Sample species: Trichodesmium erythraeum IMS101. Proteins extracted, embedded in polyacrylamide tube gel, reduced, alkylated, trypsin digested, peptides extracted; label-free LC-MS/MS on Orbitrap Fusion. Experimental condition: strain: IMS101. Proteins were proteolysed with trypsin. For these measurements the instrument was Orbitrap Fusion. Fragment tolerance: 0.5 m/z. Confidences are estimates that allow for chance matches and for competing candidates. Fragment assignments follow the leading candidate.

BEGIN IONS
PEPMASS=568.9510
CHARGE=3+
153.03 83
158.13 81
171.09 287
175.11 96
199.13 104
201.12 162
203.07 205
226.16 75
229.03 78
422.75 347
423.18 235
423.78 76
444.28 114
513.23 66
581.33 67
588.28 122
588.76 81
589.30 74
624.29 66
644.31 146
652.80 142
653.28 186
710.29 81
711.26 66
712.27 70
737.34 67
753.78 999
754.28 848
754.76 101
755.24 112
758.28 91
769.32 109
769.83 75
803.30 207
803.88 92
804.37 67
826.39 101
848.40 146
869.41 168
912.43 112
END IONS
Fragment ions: 175.11 -> y1 +R, 422.75 -> y7 2+, 588.28 -> y10 2+ +SED, 653.28 -> y11 2+ +E, 710.29 -> y12 2+ +D, 753.78 -> y13 2+ +S, 803.30 -> y14 2+ +V, 199.13 -> b2 +VV, 158.13 -> y1-NH3, 171.09 -> a2
Candidate sequences: {"VVSDESEDVRTEALR": "99%"}
Modifications: none
Calculated mass: 1703.8326 Da
Intensity explained: 39%
Cleavages seen: 7 of 14
Species: Trichodesmium erythraeum
Precursor neutral mass: 1703.831 Da
Stretches of unproven order: S6-D8, V9-L14